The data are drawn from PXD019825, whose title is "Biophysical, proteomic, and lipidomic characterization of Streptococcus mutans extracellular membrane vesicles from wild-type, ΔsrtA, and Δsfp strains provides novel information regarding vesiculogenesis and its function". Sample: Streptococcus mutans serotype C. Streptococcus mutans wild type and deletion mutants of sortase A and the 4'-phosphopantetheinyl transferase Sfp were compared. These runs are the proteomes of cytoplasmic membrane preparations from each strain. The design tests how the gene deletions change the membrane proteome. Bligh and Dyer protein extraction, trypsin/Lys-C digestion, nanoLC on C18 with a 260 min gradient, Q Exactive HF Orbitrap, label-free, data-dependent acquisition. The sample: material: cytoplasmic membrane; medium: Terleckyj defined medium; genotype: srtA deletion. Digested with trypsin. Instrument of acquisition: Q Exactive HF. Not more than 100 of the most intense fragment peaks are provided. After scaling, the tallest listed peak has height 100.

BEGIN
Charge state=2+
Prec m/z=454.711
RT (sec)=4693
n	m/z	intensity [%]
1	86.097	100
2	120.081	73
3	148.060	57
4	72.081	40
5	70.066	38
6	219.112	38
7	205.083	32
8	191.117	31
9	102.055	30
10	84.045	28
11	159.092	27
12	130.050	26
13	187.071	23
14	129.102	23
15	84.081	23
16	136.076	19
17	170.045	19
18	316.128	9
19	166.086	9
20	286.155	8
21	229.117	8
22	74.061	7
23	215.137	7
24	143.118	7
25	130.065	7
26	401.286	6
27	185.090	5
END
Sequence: AFVWEAGE (confidence 90%)
Modified residues: none; Elemental formula: C43H57N9O13; Monoisotopic mass: 907.4076 Da; Share of listed intensity explained: 60%; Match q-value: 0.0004; Species: Streptococcus mutans; Measured neutral mass: 907.407 Da
Labelled peaks: imm V at 72.081, imm E-H2O at 84.045, imm E at 102.055, imm F at 120.081, y1-H2O at 130.050, y1 at 148.060, imm W at 159.092, y2-H2O at 187.071, a2 at 191.117, y2 at 205.083, b2 at 219.112, int(VW) at 286.155, int(WE) at 316.128